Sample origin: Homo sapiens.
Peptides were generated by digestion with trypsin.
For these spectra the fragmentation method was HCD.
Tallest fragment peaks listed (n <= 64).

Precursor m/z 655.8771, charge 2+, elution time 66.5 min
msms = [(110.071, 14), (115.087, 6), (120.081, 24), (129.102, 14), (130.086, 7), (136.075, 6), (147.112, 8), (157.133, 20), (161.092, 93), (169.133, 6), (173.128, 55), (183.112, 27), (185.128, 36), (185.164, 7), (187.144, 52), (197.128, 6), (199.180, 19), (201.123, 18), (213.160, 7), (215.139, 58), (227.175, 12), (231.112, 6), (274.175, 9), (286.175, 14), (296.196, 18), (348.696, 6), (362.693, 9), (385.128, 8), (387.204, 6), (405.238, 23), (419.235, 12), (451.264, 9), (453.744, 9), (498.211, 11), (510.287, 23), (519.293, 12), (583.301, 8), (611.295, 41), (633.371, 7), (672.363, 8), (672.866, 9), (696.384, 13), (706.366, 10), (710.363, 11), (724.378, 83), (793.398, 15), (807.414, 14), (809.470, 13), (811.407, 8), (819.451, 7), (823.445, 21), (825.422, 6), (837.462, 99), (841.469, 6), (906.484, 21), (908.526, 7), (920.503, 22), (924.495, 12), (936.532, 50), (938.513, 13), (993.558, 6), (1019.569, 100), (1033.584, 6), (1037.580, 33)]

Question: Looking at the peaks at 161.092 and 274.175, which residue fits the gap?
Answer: The residue mass of leucine or isoleucine (L/I) is 113.084, which matches the gap of 113.083.

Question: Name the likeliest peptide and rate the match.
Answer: LLSHC[+57.0215]LLVTLAA (prob. 0.99)

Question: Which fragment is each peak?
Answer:
1019.57: b9-H2O
837.46: b7
161.09: y2
724.38: b6
215.14: int. TL
173.13: int. LS-CO
187.14: int. TL-CO
936.53: b8
611.30: b5
185.13: int. LA
1037.58: b9
183.11: int. LS-H2O
510.29: b9-H2O^2
157.13: int. LA-CO
199.18: a2
201.12: int. LS
296.20: b3-H2O
110.07: imm(H)
286.18: int. TLA
809.47: a7
696.38: a6
227.18: b2
419.24: b7^2
519.29: b9^2
498.21: int. LSHC[+57.0215]
706.37: b6-H2O
274.18: y3
362.69: b6^2
451.26: b4
583.30: a5
385.13: int. SHC[+57.0215]
185.16: int. LV-CO
819.45: b7-H2O
213.16: int. LV
387.20: int. C[+57.0215]LL
197.13: int. TL-H2O

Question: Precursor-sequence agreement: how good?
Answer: The mass error is -2.4 ppm, as the calculated m/z is 655.8787.